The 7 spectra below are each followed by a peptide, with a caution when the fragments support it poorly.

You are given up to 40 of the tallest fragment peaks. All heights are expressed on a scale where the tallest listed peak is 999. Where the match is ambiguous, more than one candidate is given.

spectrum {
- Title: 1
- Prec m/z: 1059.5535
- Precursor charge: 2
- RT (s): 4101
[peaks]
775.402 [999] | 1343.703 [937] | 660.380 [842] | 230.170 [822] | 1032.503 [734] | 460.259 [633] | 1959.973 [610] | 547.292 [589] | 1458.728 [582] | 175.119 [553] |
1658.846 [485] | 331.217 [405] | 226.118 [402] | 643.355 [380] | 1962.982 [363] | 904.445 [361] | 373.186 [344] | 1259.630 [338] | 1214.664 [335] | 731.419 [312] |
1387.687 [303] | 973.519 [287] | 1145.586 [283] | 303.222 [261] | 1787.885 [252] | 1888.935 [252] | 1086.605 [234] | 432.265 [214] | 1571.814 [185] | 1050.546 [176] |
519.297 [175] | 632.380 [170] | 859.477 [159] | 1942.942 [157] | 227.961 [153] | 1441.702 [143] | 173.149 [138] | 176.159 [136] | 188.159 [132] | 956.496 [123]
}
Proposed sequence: [TMT6plex]-TESIDEQLNQAPQFIR
Conf.: very strong, 99%
Share of listed intensity explained: 87%
Fragment assignments: {"175.119": "y1", "731.419": "y6", "859.477": "y7", "973.519": "y8", "1086.605": "y9", "1214.664": "y10", "1343.703": "y11", "1571.814": "y13", "1658.846": "y14", "1787.885": "y15", "331.217": "b1", "460.259": "b2", "547.292": "b3", "660.380": "b4", "775.402": "b5", "904.445": "b6", "1032.503": "b7", "1145.586": "b8", "1259.630": "b9", "1387.687": "b10", "1458.728": "b11", "643.355": "y5-NH3", "956.496": "y8-NH3", "1441.702": "b11-NH3", "303.222": "a1", "432.265": "a2", "519.297": "a3", "632.380": "a4", "1050.546": "prec-H2O(2+)", "226.118": "internal PQ", "373.186": "internal PQF", "230.170": "intact tag"}

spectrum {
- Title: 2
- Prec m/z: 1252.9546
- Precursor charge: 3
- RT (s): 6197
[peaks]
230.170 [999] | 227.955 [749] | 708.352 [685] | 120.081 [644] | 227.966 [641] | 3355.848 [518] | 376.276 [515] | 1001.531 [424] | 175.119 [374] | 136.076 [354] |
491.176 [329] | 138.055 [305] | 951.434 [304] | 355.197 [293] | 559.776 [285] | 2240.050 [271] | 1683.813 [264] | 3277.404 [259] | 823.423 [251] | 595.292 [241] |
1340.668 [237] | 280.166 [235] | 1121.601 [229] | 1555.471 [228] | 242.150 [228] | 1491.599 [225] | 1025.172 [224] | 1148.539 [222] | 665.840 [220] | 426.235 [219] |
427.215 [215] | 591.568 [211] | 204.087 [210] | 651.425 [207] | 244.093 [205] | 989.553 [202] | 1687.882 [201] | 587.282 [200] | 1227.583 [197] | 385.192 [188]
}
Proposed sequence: [TMT6plex]-NNSYPQNAAFAQ[Deamidated]PSGLAIAGDVLYIADSESSSIR
Conf.: weak, 40%
Lower-ranked matches: [TMT6plex]-NNSYPQNAAFAQPSGLAIAGDVLYIADSESSSIR picked at isotope +1, very weak, 15%; other, weak, 45%
Fragment assignments (first sequence): {"175.119": "y1", "951.434": "y9", "1227.583": "y11", "1340.668": "y12", "708.352": "b4", "242.150": "internal GLA", "244.093": "internal AGD", "355.197": "internal PSGL", "426.235": "internal PSGLA", "120.081": "immonium F", "136.076": "immonium Y", "230.170": "intact tag"}

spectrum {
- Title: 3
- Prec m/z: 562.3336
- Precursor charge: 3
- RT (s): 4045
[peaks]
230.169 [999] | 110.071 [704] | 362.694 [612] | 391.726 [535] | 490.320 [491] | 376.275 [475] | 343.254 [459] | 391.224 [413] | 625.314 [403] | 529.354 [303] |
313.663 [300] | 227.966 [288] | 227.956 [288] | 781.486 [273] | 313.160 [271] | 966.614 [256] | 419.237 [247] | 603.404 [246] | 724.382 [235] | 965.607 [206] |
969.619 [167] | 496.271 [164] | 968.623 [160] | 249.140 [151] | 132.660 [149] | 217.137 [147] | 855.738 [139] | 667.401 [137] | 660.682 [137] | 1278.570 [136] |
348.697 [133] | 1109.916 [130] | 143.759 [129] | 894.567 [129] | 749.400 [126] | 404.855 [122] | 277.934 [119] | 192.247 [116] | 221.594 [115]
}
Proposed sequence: [TMT6plex]-EHEVIMLINK[TMT6plex] picked at isotope +1
Conf.: very strong, 99%
Share of listed intensity explained: 49%
Fragment assignments: {"376.275": "y1", "490.320": "y2", "603.404": "y3", "496.271": "b2", "625.314": "b3", "313.160": "b3(2+)", "724.382": "b4", "362.694": "b4(2+)", "419.237": "b5(2+)", "110.071": "immonium H", "230.169": "intact tag", "313.663": "b3(2+) 13C"}

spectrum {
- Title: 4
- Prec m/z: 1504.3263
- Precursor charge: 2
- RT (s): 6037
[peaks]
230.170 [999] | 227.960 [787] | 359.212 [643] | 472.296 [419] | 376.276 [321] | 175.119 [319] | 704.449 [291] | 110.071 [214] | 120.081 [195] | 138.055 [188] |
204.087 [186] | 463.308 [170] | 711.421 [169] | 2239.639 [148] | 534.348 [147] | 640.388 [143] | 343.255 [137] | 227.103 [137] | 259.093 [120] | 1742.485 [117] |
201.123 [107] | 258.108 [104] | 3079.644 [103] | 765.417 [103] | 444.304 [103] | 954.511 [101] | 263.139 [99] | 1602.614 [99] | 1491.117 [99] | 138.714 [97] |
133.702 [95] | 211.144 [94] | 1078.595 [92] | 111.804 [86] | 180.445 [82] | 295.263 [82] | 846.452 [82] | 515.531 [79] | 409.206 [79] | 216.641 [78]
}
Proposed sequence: [TMT6plex]-EIPAANELQYTLSGVIGTTDGIASK[TMT6plex] picked at isotope +1
Conf.: strong, 90%
Share of listed intensity explained: 47%
Fragment assignments: {"376.276": "y1", "463.308": "y2", "534.348": "y3", "704.449": "y5", "1078.595": "y9", "359.212": "b1", "472.296": "b2", "640.388": "b4", "711.421": "b5", "954.511": "b7", "444.304": "a2", "230.170": "intact tag"}

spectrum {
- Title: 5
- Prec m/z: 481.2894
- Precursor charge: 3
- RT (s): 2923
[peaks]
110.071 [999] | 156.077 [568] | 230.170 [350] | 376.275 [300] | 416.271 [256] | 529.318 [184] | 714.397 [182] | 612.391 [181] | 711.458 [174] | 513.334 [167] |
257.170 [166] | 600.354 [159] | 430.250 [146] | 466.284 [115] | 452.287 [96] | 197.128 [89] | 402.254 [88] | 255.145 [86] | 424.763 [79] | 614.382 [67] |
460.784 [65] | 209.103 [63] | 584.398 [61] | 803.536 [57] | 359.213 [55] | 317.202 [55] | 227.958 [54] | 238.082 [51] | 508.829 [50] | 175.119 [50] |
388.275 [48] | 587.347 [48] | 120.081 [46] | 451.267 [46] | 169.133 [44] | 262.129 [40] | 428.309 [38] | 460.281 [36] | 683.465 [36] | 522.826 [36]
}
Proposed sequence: [TMT6plex]-EAVANLTHK[TMT6plex] picked at isotope +1
Conf.: very strong, 99%
Share of listed intensity explained: 53%
Fragment assignments: {"376.275": "y1", "513.334": "y2", "257.170": "y2(2+)", "614.382": "y3", "359.213": "b1", "430.250": "b2", "529.318": "b3", "600.354": "b4", "714.397": "b5", "402.254": "a2", "110.071": "immonium H", "230.170": "intact tag"}

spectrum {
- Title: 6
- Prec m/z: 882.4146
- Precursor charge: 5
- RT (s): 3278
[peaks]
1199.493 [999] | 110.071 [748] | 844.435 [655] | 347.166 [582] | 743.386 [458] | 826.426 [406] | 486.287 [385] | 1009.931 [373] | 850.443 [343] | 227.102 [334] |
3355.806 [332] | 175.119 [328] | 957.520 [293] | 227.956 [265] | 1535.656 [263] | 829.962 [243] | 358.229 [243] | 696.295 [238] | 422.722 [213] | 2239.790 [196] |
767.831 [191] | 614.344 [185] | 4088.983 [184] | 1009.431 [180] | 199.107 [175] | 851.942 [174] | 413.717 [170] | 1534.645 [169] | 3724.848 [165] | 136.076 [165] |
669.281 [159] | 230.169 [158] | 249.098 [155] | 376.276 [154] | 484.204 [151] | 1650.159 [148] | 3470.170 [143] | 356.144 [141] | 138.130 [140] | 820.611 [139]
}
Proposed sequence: [TMT6plex]-QQQETLLQENQQHPEQSLPEEQPTHPNYEAYDGDR picked at isotope +2
Conf.: moderate, 80%
Lower-ranked matches: other, very weak, 20%
Fragment assignments: {"175.119": "y1", "347.166": "y3", "696.295": "y6", "1199.493": "y10", "1534.645": "y13", "767.831": "y13(2+)", "1009.431": "y17(2+)", "358.229": "b1", "486.287": "b2", "614.344": "b3", "743.386": "b4", "844.435": "b5", "957.520": "b6", "826.426": "b5-H2O", "199.107": "internal PT", "227.102": "internal PE", "356.144": "internal PEE", "484.204": "internal PEEQ", "110.071": "immonium H", "136.076": "immonium Y", "230.169": "intact tag", "1009.931": "y17(2+) 13C", "1535.656": "y13 13C"}

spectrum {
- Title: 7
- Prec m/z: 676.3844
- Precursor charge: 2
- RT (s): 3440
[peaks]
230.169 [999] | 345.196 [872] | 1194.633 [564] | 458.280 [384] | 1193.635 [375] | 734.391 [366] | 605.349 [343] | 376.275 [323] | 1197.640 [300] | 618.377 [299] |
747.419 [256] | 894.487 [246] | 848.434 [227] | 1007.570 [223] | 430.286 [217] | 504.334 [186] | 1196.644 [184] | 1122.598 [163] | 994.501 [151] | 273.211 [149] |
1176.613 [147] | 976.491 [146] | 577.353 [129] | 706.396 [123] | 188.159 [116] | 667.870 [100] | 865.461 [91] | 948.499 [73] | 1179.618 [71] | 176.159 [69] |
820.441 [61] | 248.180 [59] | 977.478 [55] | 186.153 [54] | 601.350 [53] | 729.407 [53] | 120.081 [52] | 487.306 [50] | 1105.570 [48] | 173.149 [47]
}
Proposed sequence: [TMT6plex]-DLFENQK[TMT6plex]
Conf.: very strong, 99%
Share of listed intensity explained: 69%
Fragment assignments: {"376.275": "y1", "504.334": "y2", "618.377": "y3", "747.419": "y4", "894.487": "y5", "1007.570": "y6", "345.196": "b1", "458.280": "b2", "605.349": "b3", "734.391": "b4", "848.434": "b5", "976.491": "b6", "487.306": "y2-NH3", "601.350": "y3-NH3", "729.407": "y4-H2O", "430.286": "a2", "577.353": "a3", "706.396": "a4", "820.441": "a5", "948.499": "a6", "667.870": "prec-NH3(2+)", "120.081": "immonium F", "230.169": "intact tag"}

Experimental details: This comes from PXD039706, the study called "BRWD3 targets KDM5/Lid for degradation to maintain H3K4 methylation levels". The sample was taken from Drosophila melanogaster. Recorded for this sample: material: embryos; time: 18-24 h after egg laying; extract: anti-HA immunoprecipitation; mixed conditions: BRWD3-HA IP and Oregon-R control IP, 3 replicates each. The proteins had been digested by trypsin. The measurements used Orbitrap Fusion as the mass spectrometer and HCD for fragmentation.